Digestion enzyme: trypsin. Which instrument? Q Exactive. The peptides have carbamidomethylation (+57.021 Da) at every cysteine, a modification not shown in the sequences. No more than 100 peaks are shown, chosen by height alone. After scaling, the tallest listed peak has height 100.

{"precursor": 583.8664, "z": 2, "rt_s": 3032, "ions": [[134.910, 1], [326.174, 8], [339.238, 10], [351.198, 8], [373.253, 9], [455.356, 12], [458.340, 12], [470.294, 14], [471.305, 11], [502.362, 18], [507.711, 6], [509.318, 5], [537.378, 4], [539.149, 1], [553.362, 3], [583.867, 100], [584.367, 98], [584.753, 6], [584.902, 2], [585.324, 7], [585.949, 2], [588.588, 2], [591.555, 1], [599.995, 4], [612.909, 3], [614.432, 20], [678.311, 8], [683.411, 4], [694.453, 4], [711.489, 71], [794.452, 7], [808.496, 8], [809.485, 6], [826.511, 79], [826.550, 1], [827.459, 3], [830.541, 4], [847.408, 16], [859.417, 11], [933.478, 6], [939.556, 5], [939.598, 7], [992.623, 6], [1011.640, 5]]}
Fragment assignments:
| m/z | ion |
|---|---|
| 339.24 | internal-PLK |
| 373.25 | y3 |
| 470.29 | y8 2+ |
| 583.87 | prec 2+ |
| 584.37 | prec 2+ M+1 |
| 614.43 | y5 |
| 694.45 | y6-NH3 |
| 711.49 | y6 |
| 808.50 | y7-H2O |
| 809.49 | y7-NH3 |
| 826.51 | y7 |
| 939.60 | y8 |
| 992.62 | b10 |
Plausible peptides: {"GGIIDPLKVVR": "very high"}
Molecular formula: C53H95N15O14
Calculated monoisotopic mass: 1165.7183 Da
Precursor error: -0.0 ppm
Share of listed intensity explained: 70%
Source protein: Mitochondrial chaperonin 60 (cpn60C, I2FKQ9)
Residues: 521-531
Observed mass: 1165.718 Da
Order not fixed by the main ion series: G1-I3, L7-K8